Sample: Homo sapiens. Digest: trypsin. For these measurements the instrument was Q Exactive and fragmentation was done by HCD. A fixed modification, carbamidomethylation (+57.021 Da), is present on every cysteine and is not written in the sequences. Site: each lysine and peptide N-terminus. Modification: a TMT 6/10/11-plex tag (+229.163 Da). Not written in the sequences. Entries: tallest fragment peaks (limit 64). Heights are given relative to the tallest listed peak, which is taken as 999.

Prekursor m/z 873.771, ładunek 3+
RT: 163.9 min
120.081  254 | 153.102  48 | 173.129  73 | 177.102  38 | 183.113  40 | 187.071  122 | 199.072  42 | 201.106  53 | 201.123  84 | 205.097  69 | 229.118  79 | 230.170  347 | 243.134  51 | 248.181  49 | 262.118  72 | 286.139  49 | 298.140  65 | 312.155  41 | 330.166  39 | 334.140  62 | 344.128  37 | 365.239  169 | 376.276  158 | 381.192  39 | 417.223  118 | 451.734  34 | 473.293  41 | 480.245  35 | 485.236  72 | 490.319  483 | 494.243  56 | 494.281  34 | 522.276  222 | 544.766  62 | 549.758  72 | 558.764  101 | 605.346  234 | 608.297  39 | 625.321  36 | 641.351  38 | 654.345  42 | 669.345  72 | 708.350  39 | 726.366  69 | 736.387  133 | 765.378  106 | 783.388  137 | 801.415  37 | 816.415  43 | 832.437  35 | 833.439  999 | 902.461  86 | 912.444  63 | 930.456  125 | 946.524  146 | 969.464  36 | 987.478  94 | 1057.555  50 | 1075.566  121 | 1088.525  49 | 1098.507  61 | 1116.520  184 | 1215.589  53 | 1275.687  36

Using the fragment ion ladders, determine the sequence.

Precursor m/z = 873.771, charge = 3+, neutral mass = 2618.291 Da.

Starting from water plus a proton (19.018), the y series reads from the C-terminus:
y1 376.276: +357.258 = K(+229.16)
y2 490.319: +114.043 = N
y3 605.346: +115.027 = D
y4 736.387: +131.041 = M
y5 833.439: +97.052 = P
y6 946.524: +113.085 = L/I
y7 1075.566: +129.042 = E
y9 1275.687: +200.121 = possibly L/I + S, or T + V (order not shown)
Beyond the last y ion, up to the whole peptide (MH+): 1343.61 = a gap (residues unknown)

b ladder, starting at 1.007 for a proton, read from the N-terminus:
b2 522.276: +521.269 = possibly E + Y, after taking off the terminal +229.16 (order not shown)
b3 669.345: +147.069 = F
b4 726.366: +57.021 = G
b5 783.388: +57.022 = G
b6 930.456: +147.068 = F
b7 987.478: +57.022 = G
b8 1116.520: +129.042 = E
b9 1215.589: +99.069 = V

The complement of y 1275.687 lies 129.03 from b 1215.589: E

That gives <521.269>FGGFGEVE<200.121>ELPMDNK; these steps do not settle the rest. L = Leu or Ile.

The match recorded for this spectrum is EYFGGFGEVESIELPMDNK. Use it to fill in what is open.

Gap 521.269 -> (+229.16)-EY (521.269)
Gap 200.121 -> SI (200.116)
The peptide's calculated mass is 2618.298 Da.

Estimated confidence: 99%
Peak identities: F immonium (120.081), SI-CO internal (173.129), FG-CO internal (177.102), SI-H2O internal (183.113), GE internal (187.071), SI internal (201.123), FG internal (205.097), EV internal (229.118), cleaved tag (230.170), IE internal (243.134), FGG internal (262.118), GEV internal (286.139), ESI-H2O internal (312.155), ESI internal (330.166), FGE internal (334.140), PMD internal (344.128), y1 (376.276), y5++ (417.223), y2-NH3 (473.293), y2 (490.319), a2 (494.281), b2 (522.276), y3 (605.346), a3 (641.351), b3 (669.345), b4-H2O (708.350), b4 (726.366), y4 (736.387), b5-H2O (765.378), b5 (783.388), y5-NH3 (816.415), y5 (833.439), a6 (902.461), b6-H2O (912.444), b6 (930.456), y6 (946.524), b7-H2O (969.464), b7 (987.478), y7-H2O (1057.555), y7 (1075.566), a8 (1088.525), b8-H2O (1098.507), b8 (1116.520), b9 (1215.589), y9 (1275.687)